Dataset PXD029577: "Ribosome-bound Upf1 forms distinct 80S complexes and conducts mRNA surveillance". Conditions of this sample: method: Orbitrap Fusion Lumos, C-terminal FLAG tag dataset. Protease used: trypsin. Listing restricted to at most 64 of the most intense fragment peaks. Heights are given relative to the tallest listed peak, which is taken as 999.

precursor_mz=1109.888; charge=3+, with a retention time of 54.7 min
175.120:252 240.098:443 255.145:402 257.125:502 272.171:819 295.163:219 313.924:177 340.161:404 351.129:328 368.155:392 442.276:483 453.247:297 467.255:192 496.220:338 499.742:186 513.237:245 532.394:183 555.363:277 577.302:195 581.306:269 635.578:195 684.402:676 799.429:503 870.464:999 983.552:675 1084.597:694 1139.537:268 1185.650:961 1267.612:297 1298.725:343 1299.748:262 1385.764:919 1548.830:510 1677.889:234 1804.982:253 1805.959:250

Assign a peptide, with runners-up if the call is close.
NPQLQQSSQQQQQQQYSLTTLADELGLPR
Probability correct: 99%
Alternative assignments: none close

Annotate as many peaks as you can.
870.464 (y8), 1185.650 (y11), 1385.764 (y13), 272.171 (y2), 1084.597 (y10), 684.402 (y6), 983.552 (y9), 1548.830 (y14), 799.429 (y7), 257.125 (internal QQ), 442.276 (y4), 340.161 (b3), 255.145 (y2-17), 1298.725 (y12), 453.247 (b4), 1267.612 (b11), 555.363 (y5), 581.306 (b5), 1139.537 (b10), 175.120 (y1)

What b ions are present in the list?
b3, b4, b5, b10 and b11.

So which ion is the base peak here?
The ion observed at m/z 870.464 is y8. It represents the last 8 residues (ADELGLPR), charge 1+.

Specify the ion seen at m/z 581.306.
The peak at m/z 581.306 comes from b5, that is, the first 5 residues (NPQLQ), charge 1+.

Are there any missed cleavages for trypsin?
None present.